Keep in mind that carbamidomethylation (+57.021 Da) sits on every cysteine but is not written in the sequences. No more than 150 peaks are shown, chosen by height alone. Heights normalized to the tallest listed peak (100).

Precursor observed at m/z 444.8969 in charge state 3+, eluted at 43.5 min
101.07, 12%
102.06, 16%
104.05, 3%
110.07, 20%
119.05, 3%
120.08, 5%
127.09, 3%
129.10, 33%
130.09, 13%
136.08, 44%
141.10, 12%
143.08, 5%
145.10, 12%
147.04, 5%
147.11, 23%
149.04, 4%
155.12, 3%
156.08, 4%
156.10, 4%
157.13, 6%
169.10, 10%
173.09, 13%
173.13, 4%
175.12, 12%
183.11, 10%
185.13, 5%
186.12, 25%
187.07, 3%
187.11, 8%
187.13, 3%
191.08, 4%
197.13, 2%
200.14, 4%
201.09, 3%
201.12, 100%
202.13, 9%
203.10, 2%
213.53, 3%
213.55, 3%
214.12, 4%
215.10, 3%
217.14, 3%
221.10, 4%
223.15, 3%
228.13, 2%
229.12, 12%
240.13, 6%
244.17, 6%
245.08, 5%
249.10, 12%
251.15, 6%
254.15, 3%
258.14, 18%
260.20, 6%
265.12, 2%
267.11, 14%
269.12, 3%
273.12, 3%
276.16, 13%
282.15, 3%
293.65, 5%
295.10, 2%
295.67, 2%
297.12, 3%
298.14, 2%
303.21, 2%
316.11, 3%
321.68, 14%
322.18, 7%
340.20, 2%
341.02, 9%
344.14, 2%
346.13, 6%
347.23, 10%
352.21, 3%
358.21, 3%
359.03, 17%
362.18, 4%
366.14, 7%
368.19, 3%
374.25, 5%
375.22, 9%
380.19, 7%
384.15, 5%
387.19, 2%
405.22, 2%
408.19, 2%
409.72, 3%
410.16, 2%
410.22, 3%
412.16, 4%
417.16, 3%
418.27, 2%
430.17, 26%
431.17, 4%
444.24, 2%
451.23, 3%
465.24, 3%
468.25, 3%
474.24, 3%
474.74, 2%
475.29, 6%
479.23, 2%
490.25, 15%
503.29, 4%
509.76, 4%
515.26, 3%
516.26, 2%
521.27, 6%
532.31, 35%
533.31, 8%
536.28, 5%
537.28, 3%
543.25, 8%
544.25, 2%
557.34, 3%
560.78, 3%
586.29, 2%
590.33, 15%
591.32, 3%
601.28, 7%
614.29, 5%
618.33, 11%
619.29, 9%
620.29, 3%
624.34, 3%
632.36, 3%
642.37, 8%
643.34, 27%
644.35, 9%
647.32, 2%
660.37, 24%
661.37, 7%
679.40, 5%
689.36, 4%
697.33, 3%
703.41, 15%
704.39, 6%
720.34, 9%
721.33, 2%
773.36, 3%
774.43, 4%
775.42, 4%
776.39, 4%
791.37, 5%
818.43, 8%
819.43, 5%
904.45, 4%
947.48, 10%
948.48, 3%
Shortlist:
#1 NVTAEDLSEAKR: good, 90%
Formula: C54H93N17O22
Calculated mass: 1331.6681 Da
Precursor mass error: +0.6 ppm
Intensity explained: 14%
Bonds covered: 10 of 11
From protein: Leucine-rich melanocyte differentiation-associated protein (DPMN_034380, A0A9D4RJP9)
Position in protein: 176-187
Order taken from the database: N1-V2
Assignments:
imm E 102.06
y1 175.12
a2 186.12
a2 13C 187.13
b2 214.12
y5^2 295.67
b3-17 298.14
y2 303.21
y6^2 352.21
b4-18 368.19
y3 374.25
y7^2 409.72
y8-18^2 465.24
y8^2 474.24
y8^2 13C 474.74
y4 503.29
y9^2 509.76
y5 590.33
y6 703.41
y7 818.43
y7 13C 819.43
y8 947.48
y8 13C 948.48

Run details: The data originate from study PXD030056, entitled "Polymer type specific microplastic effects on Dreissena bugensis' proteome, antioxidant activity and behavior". Origin (species): Dreissena rostriformis bugensis. Experimental condition: material: digestive gland. The digest was prepared with trypsin. Spectra from Q Exactive HF-X.